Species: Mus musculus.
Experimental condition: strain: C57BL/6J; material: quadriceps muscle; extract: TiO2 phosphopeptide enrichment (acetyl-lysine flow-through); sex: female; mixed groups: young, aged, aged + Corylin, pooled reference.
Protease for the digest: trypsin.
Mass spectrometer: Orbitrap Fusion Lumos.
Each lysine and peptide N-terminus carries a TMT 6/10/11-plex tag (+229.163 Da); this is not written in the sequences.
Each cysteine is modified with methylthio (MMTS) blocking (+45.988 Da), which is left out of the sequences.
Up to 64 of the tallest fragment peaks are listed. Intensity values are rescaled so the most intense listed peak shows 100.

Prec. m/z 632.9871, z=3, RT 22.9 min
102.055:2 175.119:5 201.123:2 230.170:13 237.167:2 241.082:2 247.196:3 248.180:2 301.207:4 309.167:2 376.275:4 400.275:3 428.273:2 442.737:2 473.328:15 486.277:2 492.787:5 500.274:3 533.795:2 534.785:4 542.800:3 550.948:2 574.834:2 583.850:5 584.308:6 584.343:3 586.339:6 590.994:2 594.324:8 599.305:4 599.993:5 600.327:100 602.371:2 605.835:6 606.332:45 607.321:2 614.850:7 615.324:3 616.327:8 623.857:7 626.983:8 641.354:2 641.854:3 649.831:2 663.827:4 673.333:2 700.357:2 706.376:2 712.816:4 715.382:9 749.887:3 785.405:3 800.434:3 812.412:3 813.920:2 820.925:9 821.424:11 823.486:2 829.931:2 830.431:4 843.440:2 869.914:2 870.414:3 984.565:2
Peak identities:
mz,ion
376.275,y1
473.328,y2
237.167,y2(2+)
602.371,y3
301.207,b1
400.275,b2
586.339,b4
715.382,b5
843.440,b6
500.274,b7(2+)
712.816,b10(2+)
800.434,y5-H3PO4
542.800,y7-H3PO4(2+)
607.321,y8-H3PO4(2+)
700.357,y10-H3PO4(2+)
749.887,y11-H3PO4(2+)
534.785,b8-H3PO4(2+)
599.305,b9-H3PO4(2+)
663.827,b10-H3PO4(2+)
600.327,parent-H3PO4(3+)
626.983,parent-H2O(3+)
102.055,E immonium
230.170,whole tag
Best candidate: AVGEEQRS[+79.9663]EEPK
Reliability: very strong
Other candidates: none
Modified residues: phosphorylation on S8; Molecular formula: C71[13C]8H132N19[15N]2O30P; Theoretical neutral mass: 1895.9396 Da; Precursor error: -0.1 ppm; Share of listed intensity explained: 51%; From protein: A-kinase anchor protein 12 (Akap12, Q9WTQ5); Protein positions: 645-656; Taxon: Mus musculus; Order taken from the database: G3-E4, S8-E9